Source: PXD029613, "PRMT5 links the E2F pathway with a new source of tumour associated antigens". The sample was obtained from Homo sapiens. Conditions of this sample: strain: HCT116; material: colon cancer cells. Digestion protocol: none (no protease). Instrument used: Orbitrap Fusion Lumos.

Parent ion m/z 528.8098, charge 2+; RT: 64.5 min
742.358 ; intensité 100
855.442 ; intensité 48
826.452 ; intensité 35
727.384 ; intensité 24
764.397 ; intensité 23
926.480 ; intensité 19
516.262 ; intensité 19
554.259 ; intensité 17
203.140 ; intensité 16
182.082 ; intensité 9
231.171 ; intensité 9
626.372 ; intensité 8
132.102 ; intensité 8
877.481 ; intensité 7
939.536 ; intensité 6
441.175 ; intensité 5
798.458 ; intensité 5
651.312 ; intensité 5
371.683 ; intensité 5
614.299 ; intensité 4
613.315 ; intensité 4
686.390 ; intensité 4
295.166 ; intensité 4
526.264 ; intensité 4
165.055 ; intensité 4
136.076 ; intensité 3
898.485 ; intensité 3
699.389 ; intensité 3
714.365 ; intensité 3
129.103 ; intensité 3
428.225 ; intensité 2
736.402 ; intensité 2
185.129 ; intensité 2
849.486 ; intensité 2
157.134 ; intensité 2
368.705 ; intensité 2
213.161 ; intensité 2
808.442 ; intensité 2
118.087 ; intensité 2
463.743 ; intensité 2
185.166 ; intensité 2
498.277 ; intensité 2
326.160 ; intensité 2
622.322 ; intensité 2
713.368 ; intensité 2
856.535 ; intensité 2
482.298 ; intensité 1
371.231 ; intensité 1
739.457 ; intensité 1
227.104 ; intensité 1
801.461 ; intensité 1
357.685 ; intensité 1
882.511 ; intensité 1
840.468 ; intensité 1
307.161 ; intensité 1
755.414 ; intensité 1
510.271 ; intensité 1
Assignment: AEKGPMIVLV
Confidence: 0.99
Theoretical neutral mass: 1055.6049 Da | Precursor mass error: +0.1 ppm | Share of listed intensity explained: 21% | Bond coverage: 5 of 9 | Protein match: Cell division control protein 6 homolog (CDC6, Q99741) | Protein's organism: Homo sapiens | Observed mass: 1055.605 Da
Fragment annotation: 826.45 -> b(8) | 727.38 -> b(7) | 231.17 -> y(2) | 939.54 -> b(9) | 798.46 -> a(8) | 614.30 -> b(6) | 699.39 -> a(7) | 213.16 -> y(2)-H2O | 808.44 -> b(8)-H2O | 118.09 -> y(1) | 856.54 -> y(8)
Probably co-isolated: STDHIPILY (2+, m/z 529.78): 182.08 -> y(1) | 295.17 -> y(2) | 441.18 -> b(4) | 554.26 -> b(5) | 651.31 -> b(6) | 764.40 -> b(7) | 877.48 -> b(8)